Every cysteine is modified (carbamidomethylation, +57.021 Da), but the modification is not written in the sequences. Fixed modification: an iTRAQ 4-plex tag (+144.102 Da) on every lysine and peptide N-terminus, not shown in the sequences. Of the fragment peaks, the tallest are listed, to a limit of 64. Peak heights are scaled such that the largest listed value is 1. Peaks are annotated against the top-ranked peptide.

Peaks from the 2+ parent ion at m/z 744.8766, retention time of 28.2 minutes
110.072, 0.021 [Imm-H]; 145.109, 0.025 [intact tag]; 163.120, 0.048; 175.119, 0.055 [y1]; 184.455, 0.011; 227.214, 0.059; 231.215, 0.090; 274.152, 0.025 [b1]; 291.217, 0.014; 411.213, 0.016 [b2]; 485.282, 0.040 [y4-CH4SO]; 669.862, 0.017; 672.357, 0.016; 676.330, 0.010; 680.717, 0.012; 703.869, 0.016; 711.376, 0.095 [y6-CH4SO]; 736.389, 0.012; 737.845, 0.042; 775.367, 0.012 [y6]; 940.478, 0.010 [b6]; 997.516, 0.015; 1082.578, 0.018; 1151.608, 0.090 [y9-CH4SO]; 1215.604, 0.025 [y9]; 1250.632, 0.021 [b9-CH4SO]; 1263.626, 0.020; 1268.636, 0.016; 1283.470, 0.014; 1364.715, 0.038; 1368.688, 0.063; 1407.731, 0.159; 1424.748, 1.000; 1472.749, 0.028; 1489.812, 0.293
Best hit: EHFRPEM[Oxidation]INR (90%)
Molecular formula: C61[13C]3H101N20[15N]O18S
Matched intensity: 18%
Backbone bonds with an ion: 5 of 9
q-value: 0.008
Observed mass: 1487.739 Da

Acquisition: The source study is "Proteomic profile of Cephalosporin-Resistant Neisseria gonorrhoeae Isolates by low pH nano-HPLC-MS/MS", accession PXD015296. Organism of origin: Neisseria gonorrhoeae. Conditions of this sample: material: cells; medium: GC agar; time: 20 h growth; extract: whole-cell lysate, tryptic peptides; itraq channels: reference strain ATCC 49226 (114) and three cephalosporin-resistant clinical isolates (115, 116, 117). The proteins were cleaved with trypsin. Note that the instrument was Q Exactive.